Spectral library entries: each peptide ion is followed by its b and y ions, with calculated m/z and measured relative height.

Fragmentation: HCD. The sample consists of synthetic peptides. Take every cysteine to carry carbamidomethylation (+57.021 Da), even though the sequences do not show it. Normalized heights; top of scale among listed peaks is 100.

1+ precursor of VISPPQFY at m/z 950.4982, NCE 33
182.081 (4) = y1; 213.160 (2) = b2; 300.192 (2) = b3; 329.150 (1) = y2; 457.208 (1) = y3; 554.261 (20) = y4; 622.356 (1) = b6; 651.314 (100) = y5; 738.346 (6) = y6; 769.424 (2) = b7

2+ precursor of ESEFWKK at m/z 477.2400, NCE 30
147.113 (66) = y1; 217.082 (23) = b2; 275.208 (74) = y2; 304.681 (17) = y4^2; 346.124 (9) = b3; 369.203 (12) = y5^2; 412.719 (48) = y6^2; 461.287 (91) = y3; 493.193 (2) = b4; 608.355 (100) = y4;
737.398 (56) = y5; 807.367 (22) = b6; 824.430 (39) = y6

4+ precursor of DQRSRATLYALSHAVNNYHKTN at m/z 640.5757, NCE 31
133.061 (29) = y1; 234.108 (29) = y2; 322.167 (3) = b5^2; 362.203 (34) = y3; 445.709 (6) = y7^2; 464.752 (3) = b8^2; 499.262 (23) = y4; 500.595 (74) = b13^3; 524.274 (91) = b14^3; 530.762 (11) = y9^2;
546.283 (3) = b9^2; 557.297 (31) = b15^3; 581.802 (9) = b10^2; 582.297 (86) = y15^3; 595.311 (31) = b16^3; 599.292 (11) = y10^2; 633.326 (37) = b17^3; 638.344 (26) = b11^2; 642.808 (14) = y11^2; 662.326 (9) = y5;
681.860 (100) = b12^2; 687.680 (14) = b18^3; 699.350 (6) = y12^2; 733.367 (17) = b19^3; 734.868 (9) = y13^2; 750.389 (26) = b13^2; 776.065 (29) = b20^3; 785.908 (14) = b14^2; 816.400 (9) = y14^2; 835.442 (6) = b15^2;
890.411 (31) = y7; 989.480 (17) = y8; 1031.017 (9) = b18^2; 1060.517 (9) = y9

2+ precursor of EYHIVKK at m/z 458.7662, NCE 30
147.113 (100) = y1; 275.208 (30) = y2; 312.713 (66) = y5^2; 374.276 (40) = y3; 385.713 (17) = b6^2; 394.245 (32) = y6^2; 430.172 (63) = b3; 487.360 (50) = y4; 543.256 (34) = b4; 624.419 (57) = y5;
642.325 (8) = b5; 770.420 (16) = b6

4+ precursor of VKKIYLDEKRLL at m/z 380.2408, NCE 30
132.102 (67) = y1; 228.171 (17) = b2; 265.195 (17) = y4^2; 329.716 (100) = y5^2; 387.229 (36) = y6^2; 388.233 (10) = y9^3; 401.287 (55) = y3; 425.259 (10) = b10^3; 430.766 (24) = b7^2; 443.771 (48) = y7^2;
469.350 (7) = b4; 473.629 (55) = y11^3; 525.303 (60) = y8^2; 529.382 (48) = y4; 581.845 (48) = y9^2; 637.385 (10) = b10^2; 645.893 (62) = y10^2; 658.425 (33) = y5; 773.452 (71) = y6; 886.536 (21) = y7;
1049.599 (26) = y8

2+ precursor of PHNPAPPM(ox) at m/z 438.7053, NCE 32
166.053 (19) = y1; 223.611 (4) = b4^2; 235.119 (61) = b2; 259.130 (7) = b5^2; 263.106 (81) = y2; 307.656 (9) = b6^2; 349.162 (35) = b3; 360.159 (100) = y3; 446.215 (15) = b4; 517.252 (51) = b5;
614.305 (7) = b6

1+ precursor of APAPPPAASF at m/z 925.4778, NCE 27
169.097 (2) = b2; 240.134 (2) = b3; 337.187 (5) = b4; 434.240 (8) = b5; 492.245 (4) = y5; 589.298 (25) = y6; 602.330 (3) = b7; 673.367 (7) = b8; 686.351 (100) = y7; 757.388 (8) = y8;
760.399 (3) = b9; 854.441 (1) = y9